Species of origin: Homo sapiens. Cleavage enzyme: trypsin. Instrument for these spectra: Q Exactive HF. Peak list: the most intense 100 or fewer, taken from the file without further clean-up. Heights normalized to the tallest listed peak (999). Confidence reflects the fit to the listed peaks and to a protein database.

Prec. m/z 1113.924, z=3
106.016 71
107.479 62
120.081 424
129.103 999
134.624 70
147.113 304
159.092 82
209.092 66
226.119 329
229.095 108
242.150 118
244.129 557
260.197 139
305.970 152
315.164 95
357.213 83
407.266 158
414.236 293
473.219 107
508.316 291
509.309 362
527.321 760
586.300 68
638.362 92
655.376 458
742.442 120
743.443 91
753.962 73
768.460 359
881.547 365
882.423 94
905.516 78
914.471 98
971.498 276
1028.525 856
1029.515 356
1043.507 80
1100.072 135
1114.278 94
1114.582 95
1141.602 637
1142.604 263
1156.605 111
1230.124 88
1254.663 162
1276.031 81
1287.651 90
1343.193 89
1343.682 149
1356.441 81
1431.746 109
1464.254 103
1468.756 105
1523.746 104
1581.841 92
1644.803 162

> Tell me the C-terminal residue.
Lysine, symbol K.

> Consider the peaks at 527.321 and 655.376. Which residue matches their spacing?
The distance between the peaks is 128.055, which fits the residue mass of glutamine (Q), 128.059.

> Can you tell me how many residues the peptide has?
Peptide length = 30 residues.

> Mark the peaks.
120.08,immonium F
129.10,y1-H2O
147.11,y1
229.10,internal NN
242.15,internal IQ
244.13,internal DK
260.20,y2
315.16,internal ADK
357.21,internal DKI
407.27,y3
414.24,b4
473.22,internal INNM
508.32,y4
509.31,b5-H2O
527.32,b5
638.36,b6-NH3
655.38,b6
768.46,b7
881.55,b8
905.52,b16++
914.47,y8
971.50,y9
1028.53,y10
1100.07,b19++
1141.60,y11
1142.60,y11 M+1
1156.61,b20++
1230.12,y22++
1343.19,b25++
1468.76,b13
1644.80,y15

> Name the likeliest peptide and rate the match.
VADKIQLINNMLDKVNEM[+15.9949]IIGGGMAFTFLK
Estimated confidence: probable, 90%
Other possibilities: VADKIQLINNM[+15.9949]LDKVNEMIIGGGMAFTFLK [outside chance, 5%]

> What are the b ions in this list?
b4, b5, b6, b7, b8, b13, b16, b19, b20 and b25.

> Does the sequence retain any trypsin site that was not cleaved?
The missed-cleavage count is 2, with no cut after K4 and K14.

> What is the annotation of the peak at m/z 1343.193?
m/z: 1343.193 | Ion: b25++ | Description: the first 25 residues (VADKIQLINNMLDKVNEMIIGGGMA), charge 2+